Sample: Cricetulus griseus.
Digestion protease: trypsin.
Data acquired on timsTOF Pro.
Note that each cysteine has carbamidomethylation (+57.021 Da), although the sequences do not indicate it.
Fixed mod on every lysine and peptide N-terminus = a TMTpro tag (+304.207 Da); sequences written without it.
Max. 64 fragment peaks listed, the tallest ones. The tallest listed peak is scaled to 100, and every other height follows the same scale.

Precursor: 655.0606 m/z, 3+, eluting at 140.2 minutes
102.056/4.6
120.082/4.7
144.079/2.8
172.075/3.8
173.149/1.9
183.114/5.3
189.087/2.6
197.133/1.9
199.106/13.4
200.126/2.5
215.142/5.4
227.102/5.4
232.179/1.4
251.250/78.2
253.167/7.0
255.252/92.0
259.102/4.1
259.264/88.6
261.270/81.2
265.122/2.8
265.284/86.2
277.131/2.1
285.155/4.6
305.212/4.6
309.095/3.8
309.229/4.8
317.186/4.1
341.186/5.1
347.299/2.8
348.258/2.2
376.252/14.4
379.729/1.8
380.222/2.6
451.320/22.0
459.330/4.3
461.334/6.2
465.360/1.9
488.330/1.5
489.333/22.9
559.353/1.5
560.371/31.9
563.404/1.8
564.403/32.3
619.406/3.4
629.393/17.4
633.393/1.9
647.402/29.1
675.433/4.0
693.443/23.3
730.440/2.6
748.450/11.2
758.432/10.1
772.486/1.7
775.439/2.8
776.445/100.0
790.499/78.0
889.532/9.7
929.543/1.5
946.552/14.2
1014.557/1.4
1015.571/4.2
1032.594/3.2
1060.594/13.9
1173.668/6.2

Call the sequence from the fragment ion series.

Converting the precursor at m/z 655.0606 (3+) to neutral mass gives 1962.160 Da.

For the y series, read from the C-terminus and start from water plus a proton (19.018):
y1 451.320: +432.302 = K(+304.21)
y2 564.403: +113.083 = L/I
y3 693.443: +129.040 = E
y4 790.499: +97.056 = P
Delta mass, final y ion to intact peptide (MH+): 1172.67 = residues not identified by this step

b ladder from the N-terminus, baseline proton = 1.007:
b1 376.252: +375.245 = A with the terminal +304.21
b2 489.333: +113.081 = L/I
b3 560.371: +71.038 = A
b4 647.402: +87.031 = S
b5 776.445: +129.043 = E
b6 889.532: +113.087 = L/I
b7 946.552: +57.020 = G
b8 1060.594: +114.042 = N
b9 1173.668: +113.074 = L/I

We match the spectrum to AIASELGNLPELK, calculated mass 1962.165 Da. The masses do not tell L from I, so that choice is not read from the ladders.

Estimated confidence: confident, 99%
Marked peaks: 451.320 [y1]; 564.403 [y2]; 693.443 [y3]; 790.499 [y4]; 376.252 [b1]; 489.333 [b2]; 560.371 [b3]; 647.402 [b4]; 776.445 [b5]; 889.532 [b6]; 946.552 [b7]; 1060.594 [b8]; 1173.668 [b9]; 675.433 [y3-H2O]; 772.486 [y4-H2O]; 629.393 [b4-H2O]; 758.432 [b5-H2O]; 348.258 [a1]; 461.334 [a2]; 619.406 [a4]; 748.450 [a5]; 1032.594 [a8]; 199.106 [PE-CO internal]; 227.102 [PE internal]; 285.155 [LGN internal]; 102.056 [immonium E]; 305.212 [whole tag]